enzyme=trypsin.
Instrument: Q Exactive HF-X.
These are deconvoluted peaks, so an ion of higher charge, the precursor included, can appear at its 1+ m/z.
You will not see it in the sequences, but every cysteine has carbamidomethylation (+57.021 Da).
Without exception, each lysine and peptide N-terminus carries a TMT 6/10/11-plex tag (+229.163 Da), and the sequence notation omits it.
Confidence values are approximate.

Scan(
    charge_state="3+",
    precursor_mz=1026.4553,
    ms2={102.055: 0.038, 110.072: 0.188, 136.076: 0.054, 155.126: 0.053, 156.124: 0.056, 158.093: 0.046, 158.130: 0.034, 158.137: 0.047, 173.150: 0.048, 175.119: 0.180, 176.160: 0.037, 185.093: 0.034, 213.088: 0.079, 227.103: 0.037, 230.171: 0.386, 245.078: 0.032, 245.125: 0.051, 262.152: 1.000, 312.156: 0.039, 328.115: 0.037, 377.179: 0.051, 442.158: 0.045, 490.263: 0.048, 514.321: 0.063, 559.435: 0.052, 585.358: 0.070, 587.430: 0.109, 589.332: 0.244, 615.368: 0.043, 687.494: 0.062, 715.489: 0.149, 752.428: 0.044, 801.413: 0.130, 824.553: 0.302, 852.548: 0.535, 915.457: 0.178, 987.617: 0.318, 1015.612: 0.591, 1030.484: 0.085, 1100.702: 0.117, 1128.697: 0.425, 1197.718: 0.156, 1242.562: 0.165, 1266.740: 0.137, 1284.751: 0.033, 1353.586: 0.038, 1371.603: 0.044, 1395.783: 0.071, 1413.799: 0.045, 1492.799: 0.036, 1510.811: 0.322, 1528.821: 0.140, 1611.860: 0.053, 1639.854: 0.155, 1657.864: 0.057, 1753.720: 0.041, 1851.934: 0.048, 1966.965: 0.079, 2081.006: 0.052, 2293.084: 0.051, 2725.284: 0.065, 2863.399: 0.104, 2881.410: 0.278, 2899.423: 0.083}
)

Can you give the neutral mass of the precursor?
The m/z less the proton mass (1.00728), all multiplied by 3, is 3076.344 Da.

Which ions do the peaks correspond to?
| m/z | ion |
|---|---|
| 102.055 | imm E |
| 110.072 | imm H |
| 136.076 | imm Y |
| 158.093 | y1-NH3 |
| 175.119 | y1 |
| 185.093 | internal-PD-CO |
| 213.088 | internal-PD |
| 227.103 | internal-EP |
| 230.171 | cleaved tag |
| 245.078 | internal-ED |
| 245.125 | y2-NH3 |
| 262.152 | y2 |
| 312.156 | internal-PDV |
| 328.115 | internal-PDD |
| 377.179 | y3 |
| 442.158 | internal-PDDN |
| 490.263 | y4 |
| 559.435 | a1 |
| 587.430 | b1 |
| 589.332 | y5 |
| 687.494 | a2 |
| 715.489 | b2 |
| 801.413 | y7 |
| 824.553 | a3 |
| 852.548 | b3 |
| 915.457 | y8 |
| 987.617 | a4 |
| 1015.612 | b4 |
| 1030.484 | y9 |
| 1100.702 | a5 |
| 1128.697 | b5 |
| 1197.718 | b6-H3PO4 |
| 1242.562 | y11 |
| 1353.586 | y12-H2O |
| 1371.603 | y12 |

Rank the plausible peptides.
KQHYLS(ph)S(ph)EDEPDDNPDVLDSR - 99%

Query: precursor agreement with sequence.
The error is -0.9 ppm, given a calculated m/z of 1026.4563.

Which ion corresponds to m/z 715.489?
At m/z 715.489 the ion is b2, which denotes the first 2 residues (KQ), charge 1+.